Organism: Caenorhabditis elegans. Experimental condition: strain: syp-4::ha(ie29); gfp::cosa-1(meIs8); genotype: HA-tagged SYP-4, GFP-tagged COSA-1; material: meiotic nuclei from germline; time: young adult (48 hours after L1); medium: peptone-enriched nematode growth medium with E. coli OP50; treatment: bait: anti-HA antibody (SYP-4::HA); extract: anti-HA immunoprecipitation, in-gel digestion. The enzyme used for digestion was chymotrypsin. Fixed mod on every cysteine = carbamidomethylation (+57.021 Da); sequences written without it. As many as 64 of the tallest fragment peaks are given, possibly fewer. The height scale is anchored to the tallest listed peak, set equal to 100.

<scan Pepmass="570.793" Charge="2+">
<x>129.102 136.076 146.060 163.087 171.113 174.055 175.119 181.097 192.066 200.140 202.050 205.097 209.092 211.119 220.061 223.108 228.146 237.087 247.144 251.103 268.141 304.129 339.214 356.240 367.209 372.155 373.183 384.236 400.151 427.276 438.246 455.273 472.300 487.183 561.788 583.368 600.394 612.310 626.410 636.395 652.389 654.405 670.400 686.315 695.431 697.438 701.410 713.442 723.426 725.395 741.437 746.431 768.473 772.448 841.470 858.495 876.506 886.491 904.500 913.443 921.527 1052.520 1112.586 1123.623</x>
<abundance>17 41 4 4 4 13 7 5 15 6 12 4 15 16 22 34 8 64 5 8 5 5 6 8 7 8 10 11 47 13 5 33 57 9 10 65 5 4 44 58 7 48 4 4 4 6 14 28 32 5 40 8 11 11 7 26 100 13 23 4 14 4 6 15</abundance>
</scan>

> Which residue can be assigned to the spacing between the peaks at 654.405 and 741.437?
The gap comes to 87.032. The residue that fits is serine (S), residue mass 87.032.

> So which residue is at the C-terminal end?
Tryptophan, symbol W.

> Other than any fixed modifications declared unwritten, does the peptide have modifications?
Yes, it bears dioxidation on W10.

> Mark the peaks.
y1 +W(+31.99) = 237.087, y2 +Y = 400.151, y3 +S = 487.183, y5 +KA = 686.315, y8 +GVA = 913.443, b2 +AR = 228.146, b4 +GV = 384.236, b5 +A = 455.273, b6 +K = 583.368, b7 +A = 654.405, b8 +S = 741.437, b9 +Y = 904.500, y9-NH3 = 1052.520, b2-NH3 = 211.119, b3-NH3 = 268.141, b4-NH3 = 367.209, b5-NH3 = 438.246, b7-H2O = 636.395, b8-H2O = 723.426, b9-H2O = 886.491, a4 = 356.240, a5 = 427.276, a7 = 626.410, a8 = 713.442, a9 = 876.506, prec-H2O++ = 561.788, internal VA = 171.113, internal AK = 200.140, internal SY-CO = 223.108, internal SY = 251.103, imm Y = 136.076

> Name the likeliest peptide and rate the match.
ARGVAKASYW(+31.99)
Probability: 0.90

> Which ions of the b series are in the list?
b2, b4, b5, b6, b7, b8 and b9.